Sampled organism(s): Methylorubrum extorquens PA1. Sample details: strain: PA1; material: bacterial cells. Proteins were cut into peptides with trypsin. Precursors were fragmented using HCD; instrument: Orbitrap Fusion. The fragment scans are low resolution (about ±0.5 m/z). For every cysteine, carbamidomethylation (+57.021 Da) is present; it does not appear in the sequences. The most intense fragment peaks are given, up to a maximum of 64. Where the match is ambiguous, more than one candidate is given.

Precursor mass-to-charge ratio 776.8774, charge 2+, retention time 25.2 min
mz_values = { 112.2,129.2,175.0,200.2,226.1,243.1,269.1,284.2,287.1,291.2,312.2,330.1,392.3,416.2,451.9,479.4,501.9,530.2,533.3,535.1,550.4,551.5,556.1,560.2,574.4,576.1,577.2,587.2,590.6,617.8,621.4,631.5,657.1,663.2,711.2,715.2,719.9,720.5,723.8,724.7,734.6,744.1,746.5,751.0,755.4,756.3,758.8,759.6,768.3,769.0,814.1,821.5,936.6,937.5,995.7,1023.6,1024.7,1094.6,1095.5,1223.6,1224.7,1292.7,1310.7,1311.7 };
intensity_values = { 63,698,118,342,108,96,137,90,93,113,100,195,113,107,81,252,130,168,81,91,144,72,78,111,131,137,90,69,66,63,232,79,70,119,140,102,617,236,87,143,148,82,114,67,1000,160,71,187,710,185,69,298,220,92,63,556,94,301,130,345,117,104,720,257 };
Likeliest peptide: [+43.0058]-AKSEASDSIAASTGSK
Certainty: 70%
Lower-ranked matches: AK[+43.0058]SEASDSIAASTGSK (prob. 15%); another sequence or form (prob. 15%)
These differ only in where the modification sits.
Precursor neutral mass: 1551.740 Da
Annotation (top candidate): y14 at 1310.7 | prec-H2O 2+ at 768.3 | y1-H2O at 129.2 | y15 2+ at 719.9 | y11 at 1023.6 | y13 at 1223.6 | y12 at 1094.6 | y9 at 821.5 | y14 M+1 at 1311.7 | y5 at 479.4 | y7 at 621.4 | y10 at 936.6 | b3 at 330.1 | y8 at 734.6 | y6 at 550.4 | y12 M+1 at 1095.5 | y13 M+1 at 1224.7 | y3 at 291.2 | y4 at 392.3 | y14-H2O at 1292.7 | b3-H2O at 312.2 | b2 at 243.1 | y11 M+1 at 1024.7 | y10 M+1 at 937.5 | y6-NH3 at 533.3